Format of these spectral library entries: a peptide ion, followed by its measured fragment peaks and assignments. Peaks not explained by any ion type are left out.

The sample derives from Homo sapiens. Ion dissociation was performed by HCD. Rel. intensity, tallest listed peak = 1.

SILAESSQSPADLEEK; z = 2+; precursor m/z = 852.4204
- 147.113=0.04 "y1"
- 157.133=0.04 "int. LA-CO"
- 173.128=0.61 "a2"
- 185.128=0.20 "int. LA"
- 201.086=0.12 "int. AE"
- 201.123=0.80 "b2"
- 216.097=0.03 "int. SQ"
- 258.144=0.10 "y2-H2O"
- 276.155=0.12 "y2"
- 284.124=0.05 "int. PAD"
- 288.118=0.09 "int. AES"
- 296.196=0.09 "b3-H2O"
- 303.128=0.04 "int. SSQ"
- 314.170=0.20 "int. LAE"
- 314.206=0.61 "b3"
- 357.249=0.04 "a4"
- 367.233=0.14 "b4-H2O"
- 385.242=0.26 "b4"
- 387.185=0.12 "y3-H2O"
- 390.158=0.03 "int. SSQS"
- 401.202=0.11 "int. LAES"
- 405.195=0.15 "y3"
- 486.290=0.05 "a5"
- 496.274=0.10 "b5-H2O"
- 514.288=0.19 "b5"
- 518.280=0.30 "y4"
- 526.247=0.11 "int. PADLE"
- 583.306=0.03 "b6-H2O"
- 601.316=0.10 "b6"
- 616.291=0.04 "y5-NH3"
- 633.305=0.14 "y5"
- 670.335=0.03 "b7-H2O"
- 704.334=0.04 "y6"
- 743.356=0.05 "y14-H2O(2+)"
- 783.389=0.04 "y7-H2O"
- 798.393=0.05 "b8-H2O"
- 801.397=1.00 "y7"
- 870.416=0.03 "y8-H2O"
- 888.429=0.87 "y8"
- 903.437=0.08 "b9"
- 998.487=0.05 "y9-H2O"
- 999.466=0.24 "y9-NH3"
- 1016.487=0.20 "y9"
- 1103.523=0.50 "y10"
- 1172.535=0.05 "y11-H2O"
- 1190.553=0.80 "y11"
- 1302.579=0.09 "y12-NH3"
- 1319.591=0.42 "y12"
- 1390.635=0.40 "y13"
- 1503.709=0.05 "y14"
Match confidence: 0.99

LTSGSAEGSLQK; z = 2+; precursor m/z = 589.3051
- 101.071=0.08 "Imm-Q"
- 129.102=0.47 "y1-H2O"
- 130.086=0.08 "y1-NH3"
- 147.113=0.22 "y1"
- 171.076=0.06 "int. TS-H2O"
- 187.144=0.58 "a2"
- 189.087=0.05 "int. TS"
- 197.128=0.23 "b2-H2O"
- 201.124=0.09 "int. SL"
- 215.139=0.44 "b2"
- 258.144=0.19 "y2-NH3"
- 275.171=0.05 "y2"
- 284.160=0.09 "b3-H2O"
- 329.180=0.05 "int. SLQ"
- 388.254=0.05 "y3"
- 473.233=0.06 "y10-H2O(2+)"
- 475.289=0.05 "y4"
- 532.309=0.26 "y5"
- 661.351=0.27 "y6"
- 732.385=0.19 "y7"
- 819.419=0.09 "y8"
- 876.444=0.45 "y9"
- 945.460=0.05 "y10-H2O"
- 963.473=1.00 "y10"
- 1064.520=0.16 "y11"
Match confidence: 0.99

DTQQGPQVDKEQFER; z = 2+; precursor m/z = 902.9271
- 101.072=0.50 "Imm-Q"
- 175.119=0.79 "y1"
- 186.087=0.10 "int. QG"
- 199.071=0.25 "b2-H2O"
- 217.083=0.11 "b2"
- 226.119=0.18 "int. PQ"
- 257.125=0.22 "int. QQ"
- 327.130=0.32 "b3-H2O"
- 345.141=0.22 "b3"
- 440.214=0.09 "int. PQVD"
- 451.228=0.09 "y3"
- 530.219=0.11 "b5"
- 579.290=0.34 "y4"
- 638.320=0.29 "y10(2+)"
- 666.830=0.54 "y11(2+)"
- 708.332=0.25 "y5"
- 721.857=0.12 "y12-H2O(2+)"
- 722.351=0.44 "y12-NH3(2+)"
- 730.863=0.22 "y12(2+)"
- 786.377=0.47 "y13-NH3(2+)"
- 794.884=0.09 "y13(2+)"
- 795.390=0.12 "y13(2+)+i"
- 836.429=0.40 "y6"
- 845.411=0.42 "y14(2+)"
- 893.923=0.34 "precursor-H2O(2+)"
- 894.418=0.51 "precursor-NH3(2+)"
- 951.454=0.70 "y7"
- 1050.524=0.27 "y8"
- 1275.631=0.62 "y10"
- 1332.655=1.00 "y11"
- 1443.690=0.12 "y12-NH3"
- 1460.708=0.10 "y12"
Match confidence: 0.99

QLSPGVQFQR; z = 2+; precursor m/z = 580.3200
- 120.082=0.05 "Imm-F"
- 129.103=0.14 "int. GV-CO"
- 155.083=0.06 "int. PG"
- 157.099=0.03 "int. GV"
- 173.129=0.06 "int. LS-CO"
- 175.120=0.12 "y1"
- 185.094=0.03 "int. SP"
- 201.125=0.04 "int. LS"
- 214.156=0.34 "a2"
- 224.106=0.01 "int. SPG-H2O"
- 224.141=0.18 "b2-H2O"
- 225.125=0.16 "b2-NH3"
- 242.114=0.03 "int. SPG"
- 242.151=0.30 "b2"
- 254.152=0.04 "int. PGV"
- 303.180=0.04 "y2"
- 311.173=0.21 "b3-H2O"
- 312.153=0.10 "b3-NH3"
- 329.184=0.14 "b3"
- 341.184=0.01 "int. SPGV"
- 382.212=0.04 "int. PGVQ"
- 407.717=0.04 "y7-NH3(2+)"
- 416.230=0.54 "y7(2+)"
- 450.248=0.15 "y3"
- 459.745=0.11 "y8(2+)"
- 466.232=0.05 "b5-NH3"
- 560.295=0.02 "y4-H2O"
- 561.282=0.05 "y4-NH3"
- 571.313=0.42 "precursor-H2O(2+)"
- 578.308=0.33 "y4"
- 677.376=0.11 "y5"
- 717.374=0.03 "y6-NH3"
- 734.396=0.31 "y6"
- 814.428=0.04 "y7-NH3"
- 831.452=1.00 "y7"
- 900.473=0.04 "y8-H2O"
- 901.462=0.03 "y8-NH3"
- 918.484=0.79 "y8"
- 1031.565=0.05 "y9"
Match confidence: 0.99